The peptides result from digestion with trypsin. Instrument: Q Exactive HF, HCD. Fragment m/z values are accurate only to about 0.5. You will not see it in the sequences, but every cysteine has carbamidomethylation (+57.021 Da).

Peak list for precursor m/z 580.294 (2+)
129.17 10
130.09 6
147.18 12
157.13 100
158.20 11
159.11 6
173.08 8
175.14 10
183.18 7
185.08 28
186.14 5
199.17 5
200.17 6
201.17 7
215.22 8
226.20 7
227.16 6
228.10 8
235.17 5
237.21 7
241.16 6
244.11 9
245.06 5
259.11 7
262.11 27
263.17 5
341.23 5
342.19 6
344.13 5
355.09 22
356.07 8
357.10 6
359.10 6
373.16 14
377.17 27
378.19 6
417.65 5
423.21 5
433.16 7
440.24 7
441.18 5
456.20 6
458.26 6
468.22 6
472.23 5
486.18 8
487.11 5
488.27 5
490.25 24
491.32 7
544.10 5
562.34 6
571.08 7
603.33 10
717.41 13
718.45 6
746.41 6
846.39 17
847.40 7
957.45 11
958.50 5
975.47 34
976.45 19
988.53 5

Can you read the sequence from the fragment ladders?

Charge 2+ and m/z 580.294 put the neutral mass of the precursor at 1158.573 Da.

y ions in order from the C-terminus, measured from water plus a proton (19.018):
y1 147.18: +128.16 = K/Q
y2 262.11: +114.93 = D
y3 377.17: +115.06 = D
y4 490.25: +113.08 = L/I
y5 603.33: +113.08 = L/I
y6 717.41: +114.08 = N
y7 846.39: +128.98 = E
y8 975.47: +129.08 = E
Last y ion to MH+: 184.11 = possibly A + L/I, or P + S

Combined: [184.11]EENLLDD(K/Q). These steps give only the mass of each gap. L = Leu or Ile.

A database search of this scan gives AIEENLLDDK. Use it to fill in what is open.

AI weighs 184.121, for the gap of 184.11.
Peptide mass: 1158.577 Da (calculated).

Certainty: 0.99
What each peak is:
m/z 129.17: y1-H2O+
m/z 147.18: y1+
m/z 157.13: a2+
m/z 185.08: b2+
m/z 244.11: y2-H2O+
m/z 262.11: y2+
m/z 377.17: y3+
m/z 378.19: y3+ M+1
m/z 472.23: y4-H2O+
m/z 490.25: y4+
m/z 491.32: y4+ M+1
m/z 603.33: y5+
m/z 717.41: y6+
m/z 718.45: y6+ M+1
m/z 846.39: y7+
m/z 847.40: y7+ M+1
m/z 957.45: y8-H2O+
m/z 975.47: y8+
m/z 976.45: y8+ M+1